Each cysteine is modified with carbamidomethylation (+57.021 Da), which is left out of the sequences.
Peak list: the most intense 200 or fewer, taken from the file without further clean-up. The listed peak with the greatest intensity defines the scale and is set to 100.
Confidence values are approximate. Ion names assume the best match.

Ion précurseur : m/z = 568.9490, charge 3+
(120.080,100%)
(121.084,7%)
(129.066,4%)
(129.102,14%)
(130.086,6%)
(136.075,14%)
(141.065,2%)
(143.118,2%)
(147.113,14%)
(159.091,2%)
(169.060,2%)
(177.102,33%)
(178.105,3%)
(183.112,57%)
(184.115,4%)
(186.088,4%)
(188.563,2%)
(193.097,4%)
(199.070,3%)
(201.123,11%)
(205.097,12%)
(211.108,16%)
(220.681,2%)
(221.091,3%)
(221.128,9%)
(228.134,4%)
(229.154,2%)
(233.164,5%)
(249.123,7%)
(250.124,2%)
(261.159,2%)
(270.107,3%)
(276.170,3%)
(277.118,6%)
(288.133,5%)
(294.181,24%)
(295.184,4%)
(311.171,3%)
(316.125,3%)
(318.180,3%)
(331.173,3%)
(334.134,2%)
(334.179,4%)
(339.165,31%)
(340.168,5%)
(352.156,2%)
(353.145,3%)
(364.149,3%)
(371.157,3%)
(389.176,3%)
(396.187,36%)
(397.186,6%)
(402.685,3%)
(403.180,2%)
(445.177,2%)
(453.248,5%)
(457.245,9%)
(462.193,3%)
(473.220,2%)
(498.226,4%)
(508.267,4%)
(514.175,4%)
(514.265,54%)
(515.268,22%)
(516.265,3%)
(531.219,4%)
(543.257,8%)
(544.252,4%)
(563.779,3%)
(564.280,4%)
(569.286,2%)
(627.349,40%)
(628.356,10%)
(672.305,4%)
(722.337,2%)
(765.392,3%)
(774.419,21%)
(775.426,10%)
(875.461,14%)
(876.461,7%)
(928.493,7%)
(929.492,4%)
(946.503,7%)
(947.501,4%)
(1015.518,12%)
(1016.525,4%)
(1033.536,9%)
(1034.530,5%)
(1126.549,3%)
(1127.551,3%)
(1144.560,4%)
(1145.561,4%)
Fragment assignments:
120.080 → imm. F
183.112 → a2
514.265 → y4
627.349 → y5
396.187 → b4
177.102 → internal GF-CO
339.165 → b3
294.181 → y2
515.268 → y4 iso1
774.419 → y6
211.108 → b2
875.461 → y7
136.075 → imm. Y
129.102 → y1-H2O
147.113 → y1
205.097 → internal GF
1015.518 → y9-H2O
775.426 → y6 iso1
628.356 → y5 iso1
457.245 → y3
1033.536 → y9
543.257 → b5
928.493 → y8-H2O
249.123 → y4-NH3++
876.461 → y7 iso1
121.084 → imm. F iso1
946.503 → y8
397.186 → b4 iso1
130.086 → y1-NH3
277.118 → internal FE
1034.530 → y9 iso1
233.164 → internal FL-CO
340.168 → b3 iso1
228.134 → internal VQ
184.115 → a2 iso1
929.492 → y8-H2O iso1
193.097 → b2-H2O
672.305 → b6
508.267 → y9-H2O++
1144.560 → y10-H2O
947.501 → y8 iso1
1145.561 → y10-H2O iso1
334.179 → internal LGY
1016.525 → y9-H2O iso1
186.088 → internal QG
295.184 → y2 iso1
178.105 → internal GF-CO iso1
276.170 → y2-H2O
364.149 → internal FES
311.171 → a3
221.091 → internal GY
318.180 → internal FLG
261.159 → internal FL
Proposed sequence: [Glu->pyro-Glu]-EVQGFESATFLGYFK
Assignment confidence: 0.75
Also possible: something unlisted (0.25)
Measured neutral mass: 1703.825 Da

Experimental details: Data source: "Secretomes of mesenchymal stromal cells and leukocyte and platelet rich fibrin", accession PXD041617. Sample: Homo sapiens. Sample conditions: material: L-PRF conditioned medium; extract: conditioned medium, 3 kDa ultrafiltration. Peptides were produced with trypsin as the protease. Spectra were recorded on LTQ Orbitrap Elite using HCD fragmentation.